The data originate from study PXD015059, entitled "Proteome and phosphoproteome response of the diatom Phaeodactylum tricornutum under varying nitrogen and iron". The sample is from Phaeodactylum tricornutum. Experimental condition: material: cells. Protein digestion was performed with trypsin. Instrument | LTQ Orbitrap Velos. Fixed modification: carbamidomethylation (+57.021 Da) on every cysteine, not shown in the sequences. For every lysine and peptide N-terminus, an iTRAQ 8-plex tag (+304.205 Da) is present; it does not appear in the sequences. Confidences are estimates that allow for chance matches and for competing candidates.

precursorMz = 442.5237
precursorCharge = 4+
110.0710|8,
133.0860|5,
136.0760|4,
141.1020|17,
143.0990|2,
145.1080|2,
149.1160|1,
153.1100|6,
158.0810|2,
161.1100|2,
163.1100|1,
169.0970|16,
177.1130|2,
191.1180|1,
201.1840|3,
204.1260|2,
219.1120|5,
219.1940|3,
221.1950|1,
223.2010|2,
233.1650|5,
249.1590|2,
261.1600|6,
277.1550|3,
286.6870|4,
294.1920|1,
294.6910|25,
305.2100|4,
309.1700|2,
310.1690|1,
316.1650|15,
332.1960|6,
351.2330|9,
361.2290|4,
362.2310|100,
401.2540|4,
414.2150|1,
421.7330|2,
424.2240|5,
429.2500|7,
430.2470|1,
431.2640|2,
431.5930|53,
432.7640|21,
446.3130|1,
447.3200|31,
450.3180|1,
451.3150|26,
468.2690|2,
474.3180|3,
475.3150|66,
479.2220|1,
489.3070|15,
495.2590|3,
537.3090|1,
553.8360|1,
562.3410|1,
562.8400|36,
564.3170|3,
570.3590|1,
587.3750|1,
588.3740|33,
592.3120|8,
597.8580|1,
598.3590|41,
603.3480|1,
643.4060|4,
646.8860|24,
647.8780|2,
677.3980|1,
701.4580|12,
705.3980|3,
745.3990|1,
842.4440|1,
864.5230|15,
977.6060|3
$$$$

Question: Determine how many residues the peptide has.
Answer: A total of 10 residues.

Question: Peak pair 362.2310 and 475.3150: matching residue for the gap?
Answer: Measured gap 113.0840 versus residue mass 113.0841: a match to leucine or isoleucine (L/I).

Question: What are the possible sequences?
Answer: GLPAFIYLHK
Conf.: almost certain, 99%

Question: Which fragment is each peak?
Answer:
110.0710: imm H
136.0760: imm Y
141.1020: int PA-CO
169.0970: int PA
191.1180: int AF-CO
219.1120: int AF
233.1650: int FI-CO
249.1590: int IY-CO
261.1600: int FI
277.1550: int IY
294.6910: y2²⁺
305.2100: intact tag
316.1650: int PAF
332.1960: int AFI
351.2330: y3²⁺
362.2310: b1
414.2150: int YLH
424.2240: int FIY
429.2500: int LPAF
431.5930: y8³⁺
432.7640: y4²⁺
447.3200: a2
451.3150: y1
475.3150: b2
489.3070: y5²⁺
495.2590: int AFIY
537.3090: int FIYL
562.8400: y6²⁺
588.3740: y2
592.3120: int PAFIY
598.3590: y7²⁺
643.4060: b4
646.8860: y8²⁺
701.4580: y3
705.3980: int PAFIYL
864.5230: y4
977.6060: y5